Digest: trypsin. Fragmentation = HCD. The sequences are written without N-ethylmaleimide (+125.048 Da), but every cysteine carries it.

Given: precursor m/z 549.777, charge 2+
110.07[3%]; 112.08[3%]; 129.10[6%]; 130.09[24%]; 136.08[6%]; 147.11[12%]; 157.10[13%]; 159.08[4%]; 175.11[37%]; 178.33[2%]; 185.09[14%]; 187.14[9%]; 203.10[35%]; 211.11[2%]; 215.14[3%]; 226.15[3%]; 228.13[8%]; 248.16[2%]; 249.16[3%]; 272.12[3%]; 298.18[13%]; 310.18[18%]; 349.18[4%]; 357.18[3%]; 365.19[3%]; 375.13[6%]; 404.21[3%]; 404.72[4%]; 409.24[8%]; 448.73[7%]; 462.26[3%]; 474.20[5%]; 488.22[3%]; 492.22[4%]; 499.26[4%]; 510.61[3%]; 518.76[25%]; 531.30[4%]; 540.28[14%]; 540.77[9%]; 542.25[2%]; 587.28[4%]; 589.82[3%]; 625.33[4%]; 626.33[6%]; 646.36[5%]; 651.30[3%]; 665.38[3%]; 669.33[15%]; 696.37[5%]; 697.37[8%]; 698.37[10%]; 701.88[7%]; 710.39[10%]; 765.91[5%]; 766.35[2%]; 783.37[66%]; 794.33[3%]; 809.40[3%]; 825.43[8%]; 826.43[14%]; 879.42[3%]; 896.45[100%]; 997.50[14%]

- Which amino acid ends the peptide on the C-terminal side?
  Lysine [K].

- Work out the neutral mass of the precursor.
  Computed: 1097.539 Da. Method: (m/z − 1.00728) × 2.

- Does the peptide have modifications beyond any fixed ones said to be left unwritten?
  None to report.

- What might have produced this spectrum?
  TTLNEMVYK (very strong)

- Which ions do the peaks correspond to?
  y1-H2O at 129.10; y1-NH3 at 130.09; Y immonium at 136.08; y1 at 147.11; a2 at 175.11; b2-H2O at 185.09; int. TL-CO at 187.14; b2 at 203.10; int. TL at 215.14; int. LN at 228.13; b3-H2O at 298.18; y2 at 310.18; int. LNE at 357.18; int. NEM at 375.13; y3 at 409.24; y7²⁺ at 448.73; int. NEMV at 474.20; int. LNEM at 488.22; y8²⁺ at 499.26; y4 at 540.28; prec-H2O²⁺ at 540.77; b5-NH3 at 542.25; y5 at 669.33; y6-NH3 at 766.35; y6 at 783.37; y7-NH3 at 879.42; y7 at 896.45; y8 at 997.50

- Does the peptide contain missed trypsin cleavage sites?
  Count: 0.

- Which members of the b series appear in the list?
  b2.

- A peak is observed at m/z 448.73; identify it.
  The peak at m/z 448.73 belongs to y7²⁺, i.e. the last 7 residues (LNEMVYK), charge 2+.

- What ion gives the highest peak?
  The peak at m/z 896.45 belongs to y7, i.e. the last 7 residues (LNEMVYK), charge 1+.